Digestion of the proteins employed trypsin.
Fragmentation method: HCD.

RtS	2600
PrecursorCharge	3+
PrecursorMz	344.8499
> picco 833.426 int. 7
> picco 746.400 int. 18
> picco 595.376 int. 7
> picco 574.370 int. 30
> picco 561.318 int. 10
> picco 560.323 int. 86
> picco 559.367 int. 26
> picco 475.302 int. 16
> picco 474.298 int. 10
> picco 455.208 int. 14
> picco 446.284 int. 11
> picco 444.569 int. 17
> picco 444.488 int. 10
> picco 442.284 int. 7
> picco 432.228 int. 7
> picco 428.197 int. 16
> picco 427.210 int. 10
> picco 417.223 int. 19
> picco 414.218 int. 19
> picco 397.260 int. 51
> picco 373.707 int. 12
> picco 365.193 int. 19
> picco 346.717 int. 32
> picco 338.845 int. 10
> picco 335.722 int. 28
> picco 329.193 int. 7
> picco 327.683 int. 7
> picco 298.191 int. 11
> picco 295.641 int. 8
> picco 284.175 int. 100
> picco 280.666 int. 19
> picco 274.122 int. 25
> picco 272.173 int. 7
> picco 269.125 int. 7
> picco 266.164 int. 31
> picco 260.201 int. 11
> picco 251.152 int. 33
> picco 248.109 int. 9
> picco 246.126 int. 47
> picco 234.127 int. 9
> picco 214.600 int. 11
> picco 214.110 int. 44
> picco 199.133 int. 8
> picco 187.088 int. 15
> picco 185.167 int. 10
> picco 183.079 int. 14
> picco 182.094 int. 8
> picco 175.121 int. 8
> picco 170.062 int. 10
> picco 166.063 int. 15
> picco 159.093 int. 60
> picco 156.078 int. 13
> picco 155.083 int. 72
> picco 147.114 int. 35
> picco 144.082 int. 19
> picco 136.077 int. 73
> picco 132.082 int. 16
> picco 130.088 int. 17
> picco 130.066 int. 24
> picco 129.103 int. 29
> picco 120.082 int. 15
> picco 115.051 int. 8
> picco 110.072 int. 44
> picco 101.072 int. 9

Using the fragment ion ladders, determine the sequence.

Given a precursor m/z of 344.8499 and a charge of 3+, the neutral mass equals 1031.528 Da.

The y series goes from the C-terminus, and its starting value is water plus a proton (19.018):
y1 147.114: +128.096 = K
y2 284.175: +137.061 = H
y3 397.260: +113.085 = L/I
y4 560.323: +163.063 = Y
y5 746.400: +186.077 = W
MH+ - last y ion: 286.14 = unidentified residues

Combined: <gap 286.14>WYLHK. These steps give only the mass of each gap. Any L could be I.

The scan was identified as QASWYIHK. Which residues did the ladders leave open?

286.14 = QAS (calculated 286.128)
Calculated mass 1031.519 Da; observed 1031.528 Da.

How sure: very high, 99%
Fragment annotation:
147.114 y1
284.175 y2
397.260 y3
199.133 y3²⁺
560.323 y4
280.666 y4²⁺
746.400 y5
373.707 y5²⁺
417.223 y6²⁺
129.103 y1-H2O
130.088 y1-NH3
266.164 y2-H2O
365.193 y5-NH3²⁺
182.094 b2-H2O
183.079 b2-NH3
269.125 b3-H2O
455.208 b4-H2O
101.072 a1
338.845 p-H2O³⁺
246.126 internal SW-CO
251.152 internal IH
274.122 internal SW
414.218 internal YIH
110.072 imm H
136.077 imm Y
159.093 imm W